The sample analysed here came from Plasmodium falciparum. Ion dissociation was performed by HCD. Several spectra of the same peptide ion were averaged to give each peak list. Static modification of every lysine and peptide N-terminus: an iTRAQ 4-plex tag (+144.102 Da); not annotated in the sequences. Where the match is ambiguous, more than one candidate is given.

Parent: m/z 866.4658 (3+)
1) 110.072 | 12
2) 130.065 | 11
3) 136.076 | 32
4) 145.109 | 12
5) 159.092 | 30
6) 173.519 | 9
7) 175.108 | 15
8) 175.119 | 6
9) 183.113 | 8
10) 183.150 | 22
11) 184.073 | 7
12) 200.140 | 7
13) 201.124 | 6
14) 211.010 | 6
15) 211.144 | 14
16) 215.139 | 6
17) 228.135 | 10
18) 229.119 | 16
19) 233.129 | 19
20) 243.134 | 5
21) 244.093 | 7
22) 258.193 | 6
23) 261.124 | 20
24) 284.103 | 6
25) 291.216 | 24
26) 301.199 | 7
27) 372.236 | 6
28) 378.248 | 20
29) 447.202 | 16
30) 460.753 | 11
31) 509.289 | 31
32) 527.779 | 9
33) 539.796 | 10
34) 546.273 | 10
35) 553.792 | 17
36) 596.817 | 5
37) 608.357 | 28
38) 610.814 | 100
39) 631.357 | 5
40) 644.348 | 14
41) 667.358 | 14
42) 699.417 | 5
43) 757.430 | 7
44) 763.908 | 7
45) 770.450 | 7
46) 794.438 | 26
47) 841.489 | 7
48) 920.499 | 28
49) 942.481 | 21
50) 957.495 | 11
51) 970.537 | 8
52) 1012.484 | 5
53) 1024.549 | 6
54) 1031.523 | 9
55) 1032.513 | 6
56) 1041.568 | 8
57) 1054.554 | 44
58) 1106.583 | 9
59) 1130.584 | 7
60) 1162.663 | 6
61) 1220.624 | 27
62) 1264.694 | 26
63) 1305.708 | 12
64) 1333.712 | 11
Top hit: IRDDIYWNIPLPYWVMSK
Reliability: confident, 99%
Share of listed intensity explained: 75% | Cleavages seen: 14 of 17 | Order taken from the database: R2-D4, P10-L11
Fragment assignments:
mz,ion
291.22,y1
378.25,y2
509.29,y3
608.36,y4
794.44,y5
957.50,y6
1054.55,y7
527.78,y7(2+)
1264.69,y9
258.19,b1
644.35,b4
757.43,b5
920.50,b6
460.75,b6(2+)
1106.58,b7
553.79,b7(2+)
1220.62,b8
610.81,b8(2+)
1333.71,b9
667.36,b9(2+)
763.91,b11-17(2+)
1305.71,a9
183.15,int IP-28
200.14,int NI-28
201.12,int DI-28
211.14,int IP
228.14,int NI
229.12,int DI
233.13,int PY-28
261.12,int PY
447.20,int PYW
546.27,int PYWV
136.08,immonium Y
159.09,immonium W
145.11,cleaved tag